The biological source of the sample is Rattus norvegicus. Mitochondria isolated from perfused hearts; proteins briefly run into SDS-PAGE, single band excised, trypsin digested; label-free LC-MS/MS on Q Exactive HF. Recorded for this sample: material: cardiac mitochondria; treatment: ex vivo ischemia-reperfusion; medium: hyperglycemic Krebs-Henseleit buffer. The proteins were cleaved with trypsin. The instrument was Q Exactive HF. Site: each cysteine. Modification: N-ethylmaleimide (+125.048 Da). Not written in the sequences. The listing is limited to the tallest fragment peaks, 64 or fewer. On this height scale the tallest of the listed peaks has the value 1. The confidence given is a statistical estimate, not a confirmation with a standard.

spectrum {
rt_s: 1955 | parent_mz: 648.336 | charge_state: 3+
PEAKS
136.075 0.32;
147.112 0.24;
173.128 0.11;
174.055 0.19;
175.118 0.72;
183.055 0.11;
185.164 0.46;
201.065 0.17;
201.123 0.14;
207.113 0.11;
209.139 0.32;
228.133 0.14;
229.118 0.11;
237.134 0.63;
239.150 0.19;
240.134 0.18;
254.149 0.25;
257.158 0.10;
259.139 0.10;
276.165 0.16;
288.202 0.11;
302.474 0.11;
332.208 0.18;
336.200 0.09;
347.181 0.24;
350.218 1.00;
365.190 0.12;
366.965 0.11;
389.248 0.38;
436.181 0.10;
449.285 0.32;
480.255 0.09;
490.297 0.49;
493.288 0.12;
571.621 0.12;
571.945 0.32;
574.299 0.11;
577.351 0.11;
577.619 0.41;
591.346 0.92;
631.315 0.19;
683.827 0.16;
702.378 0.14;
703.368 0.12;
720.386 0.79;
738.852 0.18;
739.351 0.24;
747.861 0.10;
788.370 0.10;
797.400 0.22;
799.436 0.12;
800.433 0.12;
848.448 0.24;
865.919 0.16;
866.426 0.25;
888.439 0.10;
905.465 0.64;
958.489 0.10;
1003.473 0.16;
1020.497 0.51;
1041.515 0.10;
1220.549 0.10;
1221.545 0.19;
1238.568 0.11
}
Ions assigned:
175.118 y1
276.165 y2
389.248 y3
490.297 y4
591.346 y5
720.386 y6
848.448 y7
905.465 y8
1020.497 y9
1238.568 y10
683.827 y11++
747.861 y12++
797.400 y13++
865.919 y14++
577.619 y14+++
350.218 b3
449.285 b4
577.351 b5
259.139 y2-NH3
702.378 y6-H2O
703.368 y6-NH3
888.439 y8-NH3
1003.473 y9-NH3
1220.549 y10-H2O
1221.545 y10-NH3
738.852 y12-H2O++
739.351 y12-NH3++
332.208 b3-H2O
185.164 a2
209.139 internal VH-CO
228.133 internal VQ
237.134 internal VH
257.158 internal QK
336.200 internal VHV
365.190 internal HVQ
493.288 internal HVQK
574.299 internal VQKW[Dioxidation]
866.426 y14++ isotope
Likeliest peptide: LVHVQKW[Dioxidation]DGQETTLTR [90%]
Formula: C84H135N25O28; Monoisotopic mass: 1941.9908 Da; Intensity explained: 74%; Protein match: Fatty acid-binding protein, heart (Fabp3, P07483); Residues: 92-107; Organism: Rattus norvegicus; Neutral mass: 1941.986 Da; Residues whose order the peaks leave open: L1-V2